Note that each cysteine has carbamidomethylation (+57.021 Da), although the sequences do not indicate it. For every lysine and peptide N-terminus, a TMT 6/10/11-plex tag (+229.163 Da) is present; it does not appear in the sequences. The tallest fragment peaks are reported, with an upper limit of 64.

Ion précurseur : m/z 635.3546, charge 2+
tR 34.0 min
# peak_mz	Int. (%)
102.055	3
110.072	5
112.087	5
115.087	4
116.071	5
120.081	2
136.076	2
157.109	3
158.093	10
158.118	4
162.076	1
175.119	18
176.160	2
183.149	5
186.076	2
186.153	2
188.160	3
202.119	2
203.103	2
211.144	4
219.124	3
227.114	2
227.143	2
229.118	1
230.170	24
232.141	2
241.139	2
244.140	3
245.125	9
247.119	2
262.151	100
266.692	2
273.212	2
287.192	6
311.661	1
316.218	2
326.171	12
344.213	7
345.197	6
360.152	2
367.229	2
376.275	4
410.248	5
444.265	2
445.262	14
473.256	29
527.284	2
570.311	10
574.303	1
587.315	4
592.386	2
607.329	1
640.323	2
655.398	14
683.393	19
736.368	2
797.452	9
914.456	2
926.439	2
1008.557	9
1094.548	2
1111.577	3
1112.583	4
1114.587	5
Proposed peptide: GGEPLPLDSR [99%]
Elemental formula: C52[13C]4H93N14[15N]O18; Calculated monoisotopic mass: 1268.6928 Da; Mass error: +1.5 ppm; Matched intensity: 77%; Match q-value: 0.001; Protein: Obscurin-like protein 1 (Obsl1, D3YYU8)
Ions assigned:
y2: 262.15
b3: 473.26
tag ion: 230.17
b5: 683.39
y1: 175.12
a5: 655.40
a3: 445.26
internal PLD: 326.17
y1-NH3: 158.09
b4: 570.31
y7: 797.45
b8: 1008.56
y2-NH3: 245.13
b2: 344.21
b1: 287.19
internal PL-CO: 183.15
immonium R-NH3: 112.09
internal PL: 211.14
y5: 587.32
y2-H2O: 244.14
immonium E: 102.06
y1-H2O: 157.11
a2: 316.22
y3-NH3: 360.15
internal LD: 229.12

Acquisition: Sample from Mus musculus. The proteins underwent trypsin digestion. Tandem mass spectra were obtained on Q Exactive by means of HCD fragmentation.